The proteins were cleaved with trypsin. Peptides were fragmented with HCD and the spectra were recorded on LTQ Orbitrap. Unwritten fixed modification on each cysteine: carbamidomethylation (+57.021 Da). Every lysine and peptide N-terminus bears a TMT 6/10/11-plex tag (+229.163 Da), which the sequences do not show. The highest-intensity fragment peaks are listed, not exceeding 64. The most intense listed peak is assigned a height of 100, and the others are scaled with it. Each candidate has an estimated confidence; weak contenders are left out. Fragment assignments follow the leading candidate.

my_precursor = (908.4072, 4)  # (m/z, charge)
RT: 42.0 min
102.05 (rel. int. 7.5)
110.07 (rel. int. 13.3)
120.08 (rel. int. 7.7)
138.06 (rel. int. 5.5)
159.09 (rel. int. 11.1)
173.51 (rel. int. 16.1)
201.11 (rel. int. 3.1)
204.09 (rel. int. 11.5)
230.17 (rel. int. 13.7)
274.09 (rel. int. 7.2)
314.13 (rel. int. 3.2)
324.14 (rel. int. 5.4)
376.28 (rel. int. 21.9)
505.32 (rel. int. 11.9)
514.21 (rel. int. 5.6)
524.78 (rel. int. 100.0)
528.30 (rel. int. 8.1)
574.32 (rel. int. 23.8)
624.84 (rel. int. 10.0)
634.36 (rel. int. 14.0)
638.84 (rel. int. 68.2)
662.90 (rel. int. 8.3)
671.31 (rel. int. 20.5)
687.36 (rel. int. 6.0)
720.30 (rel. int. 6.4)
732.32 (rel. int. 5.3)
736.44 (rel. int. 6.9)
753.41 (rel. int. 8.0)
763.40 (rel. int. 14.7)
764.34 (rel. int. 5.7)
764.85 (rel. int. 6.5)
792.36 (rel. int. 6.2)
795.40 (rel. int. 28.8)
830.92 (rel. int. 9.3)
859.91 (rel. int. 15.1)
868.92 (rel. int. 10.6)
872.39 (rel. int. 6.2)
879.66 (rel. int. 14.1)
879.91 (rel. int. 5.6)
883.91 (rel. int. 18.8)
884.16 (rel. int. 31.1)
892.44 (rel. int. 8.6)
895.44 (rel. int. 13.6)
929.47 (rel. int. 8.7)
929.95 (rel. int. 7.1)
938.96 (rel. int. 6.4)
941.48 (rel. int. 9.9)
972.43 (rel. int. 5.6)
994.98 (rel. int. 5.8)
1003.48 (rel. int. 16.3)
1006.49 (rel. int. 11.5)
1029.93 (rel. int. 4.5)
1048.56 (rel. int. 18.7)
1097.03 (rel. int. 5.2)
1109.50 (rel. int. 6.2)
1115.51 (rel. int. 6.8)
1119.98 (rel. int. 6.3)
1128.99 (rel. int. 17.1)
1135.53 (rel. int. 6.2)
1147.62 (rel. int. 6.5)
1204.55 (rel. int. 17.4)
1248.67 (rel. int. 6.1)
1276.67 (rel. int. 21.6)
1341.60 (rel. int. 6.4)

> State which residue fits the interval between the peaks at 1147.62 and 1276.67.
The distance between the peaks is 129.05, which fits the residue mass of glutamate (E), 129.04.

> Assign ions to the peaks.
102.05 imm E, 110.07 imm H, 120.08 imm F, 159.09 imm W, 230.17 tag ion, 314.13 int. PTD, 324.14 int. WH, 376.28 y1+, 505.32 y2+, 514.21 int. PTDAE, 524.78 b7++, 574.32 b8++, 634.36 y3+, 638.84 b9++, 671.31 y9-H3PO4++, 687.36 b10++, 720.30 y9++, 763.40 y4+, 764.34 y10-H3PO4++, 764.85 y10-H3PO4++ M+1, 795.40 b12++, 830.92 b13++, 872.39 y12-H3PO4++, 883.91 prec-H3PO4++++, 884.16 prec-H3PO4++++ M+1, 892.44 y5+, 895.44 b14++, 929.95 b15-H2O++, 938.96 b15++, 972.43 y14-H3PO4++, 1003.48 b16++, 1006.49 y6+, 1029.93 y15-H3PO4++, 1048.56 b7+, 1128.99 y17-H3PO4++, 1135.53 y7+, 1147.62 b8+, 1204.55 y8-H3PO4+, 1248.67 a9+, 1276.67 b9+, 1341.60 y9-H3PO4+

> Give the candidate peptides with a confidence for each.
REFITGDVEPTDAESEWHS[+79.9663]ENEEEEK
Confidence: 99%
Other contenders: none in contention

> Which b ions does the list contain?
b7, b8, b9, b10, b12, b13, b14, b15 and b16.

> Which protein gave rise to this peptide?
Nucleosome assembly protein 1-like 4 (NAP1L4, Q99733), residues 107 to 132.

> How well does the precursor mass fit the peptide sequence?
Compared with the calculated m/z (908.4095), the error amounts to -2.5 ppm.

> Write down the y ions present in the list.
y1, y2, y3, y4, y5, y6, y7 and y9.